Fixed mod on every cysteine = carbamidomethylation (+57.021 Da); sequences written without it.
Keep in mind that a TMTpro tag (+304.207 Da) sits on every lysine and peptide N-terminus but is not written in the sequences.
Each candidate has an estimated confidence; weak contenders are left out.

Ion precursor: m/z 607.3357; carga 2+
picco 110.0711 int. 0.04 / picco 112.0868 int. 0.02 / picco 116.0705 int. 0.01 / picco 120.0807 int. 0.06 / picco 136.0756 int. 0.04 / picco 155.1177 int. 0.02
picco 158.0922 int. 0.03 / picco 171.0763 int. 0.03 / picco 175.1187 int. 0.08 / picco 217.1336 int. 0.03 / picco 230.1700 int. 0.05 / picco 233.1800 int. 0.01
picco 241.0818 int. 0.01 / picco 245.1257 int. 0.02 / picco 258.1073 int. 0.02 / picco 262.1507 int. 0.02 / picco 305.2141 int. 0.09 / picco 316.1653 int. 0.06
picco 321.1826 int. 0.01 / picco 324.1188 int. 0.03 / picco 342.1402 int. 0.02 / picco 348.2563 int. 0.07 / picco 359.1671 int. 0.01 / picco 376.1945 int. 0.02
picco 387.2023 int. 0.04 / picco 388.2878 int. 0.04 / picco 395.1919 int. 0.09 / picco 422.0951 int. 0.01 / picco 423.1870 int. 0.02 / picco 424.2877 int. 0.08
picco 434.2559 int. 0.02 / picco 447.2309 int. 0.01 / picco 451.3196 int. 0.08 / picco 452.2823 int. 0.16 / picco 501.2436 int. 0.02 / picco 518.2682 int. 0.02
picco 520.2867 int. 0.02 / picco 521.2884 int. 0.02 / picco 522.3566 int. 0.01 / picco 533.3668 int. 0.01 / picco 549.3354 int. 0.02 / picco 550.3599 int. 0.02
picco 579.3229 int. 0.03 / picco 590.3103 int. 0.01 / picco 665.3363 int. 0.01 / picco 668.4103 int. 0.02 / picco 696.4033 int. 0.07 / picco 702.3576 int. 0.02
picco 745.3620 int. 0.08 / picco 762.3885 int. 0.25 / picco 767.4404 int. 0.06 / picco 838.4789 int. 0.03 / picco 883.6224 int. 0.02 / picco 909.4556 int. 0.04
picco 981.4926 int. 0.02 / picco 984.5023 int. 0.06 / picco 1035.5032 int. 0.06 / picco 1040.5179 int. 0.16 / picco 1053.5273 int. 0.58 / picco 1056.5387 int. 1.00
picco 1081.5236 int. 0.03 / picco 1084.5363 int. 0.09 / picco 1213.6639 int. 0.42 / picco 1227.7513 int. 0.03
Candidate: FPFAANSR
Confidence in the match: high
Modified residues: only the fixed ones; Formula: C50[13C]7H85N13[15N]2O14; Monoisotopic mass: 1212.6576 Da; Precursor error: -0.6 ppm; Explained intensity: 37%; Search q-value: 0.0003; Protein: Dihydrolipoyl dehydrogenase, mitochondrial (Dld, Q6P6R2); Protein positions: 421-428; Organism: Rattus norvegicus; Observed mass: 1212.657 Da; Order not fixed by the main ion series: none
Explained peaks: 112.0868 -> imm(R-NH3), 120.0807 -> imm(F), 158.0922 -> y1-NH3, 175.1187 -> y1, 245.1257 -> y2-NH3, 262.1507 -> y2, 305.2141 -> tag ion, 316.1653 -> int PFA, 359.1671 -> y3-NH3, 376.1945 -> y3, 387.2023 -> int PFAA, 424.2877 -> a1, 447.2309 -> y4, 452.2823 -> b1, 501.2436 -> y5-NH3, 518.2682 -> y5, 549.3354 -> b2, 665.3363 -> y6, 668.4103 -> a3, 696.4033 -> b3, 745.3620 -> y7-NH3, 762.3885 -> y7, 767.4404 -> b4, 838.4789 -> b5, 1213.6639 -> p

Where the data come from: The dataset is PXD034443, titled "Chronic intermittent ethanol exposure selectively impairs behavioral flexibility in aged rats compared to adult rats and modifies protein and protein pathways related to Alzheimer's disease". This sample is of Rattus norvegicus origin. Recorded for this sample: material: hippocampus; time: aged (70 weeks old at start); extract: phosphopeptide enrichment; tmt mix: ethanol gavage and water gavage rats; fraction: 5. The digesting enzyme was trypsin. MS/MS acquired on Q Exactive HF.